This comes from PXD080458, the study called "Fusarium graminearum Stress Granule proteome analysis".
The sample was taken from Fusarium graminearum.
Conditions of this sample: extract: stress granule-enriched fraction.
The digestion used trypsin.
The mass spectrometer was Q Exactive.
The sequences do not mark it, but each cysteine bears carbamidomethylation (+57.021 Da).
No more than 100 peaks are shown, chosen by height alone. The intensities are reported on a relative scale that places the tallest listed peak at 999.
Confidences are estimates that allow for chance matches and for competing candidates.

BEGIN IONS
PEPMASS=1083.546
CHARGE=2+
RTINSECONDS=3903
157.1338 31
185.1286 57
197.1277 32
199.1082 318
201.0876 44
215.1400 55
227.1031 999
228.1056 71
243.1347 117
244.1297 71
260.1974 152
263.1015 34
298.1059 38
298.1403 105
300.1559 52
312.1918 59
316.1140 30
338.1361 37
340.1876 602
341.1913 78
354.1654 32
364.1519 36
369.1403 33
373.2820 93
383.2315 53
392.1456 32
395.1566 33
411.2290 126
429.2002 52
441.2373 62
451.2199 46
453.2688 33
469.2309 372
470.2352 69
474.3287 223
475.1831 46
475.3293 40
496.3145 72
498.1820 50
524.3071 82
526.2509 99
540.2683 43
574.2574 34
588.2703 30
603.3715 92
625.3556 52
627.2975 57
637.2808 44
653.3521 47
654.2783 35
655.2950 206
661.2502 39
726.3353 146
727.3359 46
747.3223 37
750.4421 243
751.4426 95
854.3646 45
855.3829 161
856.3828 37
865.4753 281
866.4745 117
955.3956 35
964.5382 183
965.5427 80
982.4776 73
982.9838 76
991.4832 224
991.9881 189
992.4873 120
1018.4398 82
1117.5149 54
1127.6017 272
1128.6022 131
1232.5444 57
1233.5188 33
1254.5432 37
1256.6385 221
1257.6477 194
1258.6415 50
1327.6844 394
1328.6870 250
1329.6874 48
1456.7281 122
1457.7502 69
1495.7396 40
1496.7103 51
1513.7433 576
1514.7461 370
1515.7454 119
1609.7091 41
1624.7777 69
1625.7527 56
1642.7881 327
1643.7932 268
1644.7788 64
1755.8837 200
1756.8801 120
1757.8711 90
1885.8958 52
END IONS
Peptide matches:
1. LAPELEGEAEYVDFETLLK - 99%
Modified residues: none; Elemental formula: C99H152N20O34; Theoretical neutral mass: 2165.0780 Da; From protein: Glyoxylate reductase (FUG_LOCUS472478, A0A4E9EGX2); Protein's organism: Gibberella zeae; Residues whose order the peaks leave open: L1-A2, P3-E4, L18-K19
Annotated peaks: 260.1974 y(2) +LK, 373.2820 y(3) +L, 474.3287 y(4) +T, 603.3715 y(5) +E, 750.4421 y(6) +F, 865.4753 y(7) +D, 964.5382 y(8) +V, 1127.6017 y(9) +Y, 1256.6385 y(10) +E, 1327.6844 y(11) +A, 1456.7281 y(12) +E, 1513.7433 y(13) +G, 1642.7881 y(14) +E, 1755.8837 y(15) +L, 991.4832 y(17)²⁺ +PE, 185.1286 b(2) +LA, 411.2290 b(4) +PE, 524.3071 b(5) +L, 653.3521 b(6) +E, 1495.7396 y(13)-H2O, 1496.7103 y(13)-NH3, 1624.7777 y(14)-H2O, 1625.7527 y(14)-NH3, 982.4776 y(17)-H2O²⁺, 157.1338 a(2), 383.2315 a(4), 496.3145 a(5), 625.3556 a(6), 197.1277 internal TL-H2O, 199.1082 internal PE-CO, 201.0876 internal EA, 215.1400 internal TL, 227.1031 internal PE, 243.1347 internal EL, 263.1015 internal DF, 298.1059 internal EGE-H2O, 298.1403 internal APE, 300.1559 internal LEG, 316.1140 internal EGE, 340.1876 internal PEL, 364.1519 internal AEY, 392.1456 internal DFE, 429.2002 internal ELEG, 469.2309 internal PELE, 526.2509 internal PELEG, 655.2950 internal PELEGE, 228.1056 internal PE isotope, 341.1913 internal PEL isotope, 470.2352 internal PELE isotope, 475.3293 y(4) isotope, 751.4426 y(6) isotope, 866.4745 y(7) isotope, 965.5427 y(8) isotope, 982.9838 y(17)-H2O²⁺ isotope, 991.9881 y(17)²⁺ isotope, 992.4873 y(17)²⁺ 2nd isotope, 1128.6022 y(9) isotope, 1257.6477 y(10) isotope, 1258.6415 y(10) 2nd isotope, 1328.6870 y(11) isotope, 1329.6874 y(11) 2nd isotope, 1514.7461 y(13) isotope, 1515.7454 y(13) 2nd isotope, 1643.7932 y(14) isotope, 1756.8801 y(15) isotope, 1757.8711 y(15) 2nd isotope